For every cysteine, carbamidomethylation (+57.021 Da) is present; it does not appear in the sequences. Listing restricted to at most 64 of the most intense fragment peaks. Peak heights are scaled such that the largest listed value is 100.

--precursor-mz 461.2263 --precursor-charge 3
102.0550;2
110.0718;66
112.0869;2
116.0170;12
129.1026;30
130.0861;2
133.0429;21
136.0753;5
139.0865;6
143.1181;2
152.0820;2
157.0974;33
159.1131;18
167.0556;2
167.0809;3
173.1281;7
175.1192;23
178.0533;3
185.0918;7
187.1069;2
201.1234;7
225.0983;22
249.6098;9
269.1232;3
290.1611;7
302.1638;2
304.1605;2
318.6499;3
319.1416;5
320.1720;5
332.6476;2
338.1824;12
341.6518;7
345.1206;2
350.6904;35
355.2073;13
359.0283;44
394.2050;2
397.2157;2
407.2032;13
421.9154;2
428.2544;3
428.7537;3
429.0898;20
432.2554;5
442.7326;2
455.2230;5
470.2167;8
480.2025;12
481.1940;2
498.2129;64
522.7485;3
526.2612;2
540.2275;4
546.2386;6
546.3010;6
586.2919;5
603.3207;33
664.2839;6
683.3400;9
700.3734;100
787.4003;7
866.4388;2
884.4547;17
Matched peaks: y(1)+ +R at 175.1192 | y(2)+ +E at 304.1605 | y(3)+ +K at 432.2554 | y(4)+ +N at 546.3010 | y(5)+ +G at 603.3207 | y(5)++ at 302.1638 | y(6)+ +P at 700.3734 | y(6)++ at 350.6904 | y(7)+ +S at 787.4003 | y(7)++ at 394.2050 | y(8)+ +P at 884.4547 | y(8)++ at 442.7326 | y(9)++ +C at 522.7485 | b(2)+ +HS at 225.0983 | b(3)+ +I at 338.1824 | b(4)+ +C at 498.2129 | b(4)++ at 249.6098 | b(6)++ +PS at 341.6518 | y(5)-NH3+ at 586.2919 | y(6)-NH3+ at 683.3400 | b(3)-H2O+ at 320.1720 | b(4)-H2O+ at 480.2025 | b(6)-H2O+ at 664.2839 | b(6)-H2O++ at 332.6476 | a(4)+ at 470.2167 | precursor-H2O+++ at 455.2230 | int PS-CO at 157.0974 | int PS-H2O at 167.0809 | int SI-CO at 173.1281 | int PS at 185.0918 | int SI at 201.1234 | int PGN at 269.1232 | int CPS at 345.1206 | int PGNKE at 526.2612 | immonium E at 102.0550 | immonium H at 110.0718 | immonium R-NH3 at 112.0869 | immonium C(cam) at 133.0429
Top candidate: HSICPSPGNKER
Estimated confidence: 99%
Modified residues: only the fixed ones; Calculated monoisotopic mass: 1380.6568 Da; Precursor error: +0.2 ppm; Share of listed intensity explained: 72%; Bonds covered: 10 of 11; Protein: A-kinase anchor protein 4 (AKAP4, Q5JQC9); Position in protein: 249-260; Species: Homo sapiens; Residues the ladder does not order: H1-S2

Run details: The sample under study is from Homo sapiens. Sample conditions: material: ejaculated spermatozoa. Fragmentation type: HCD.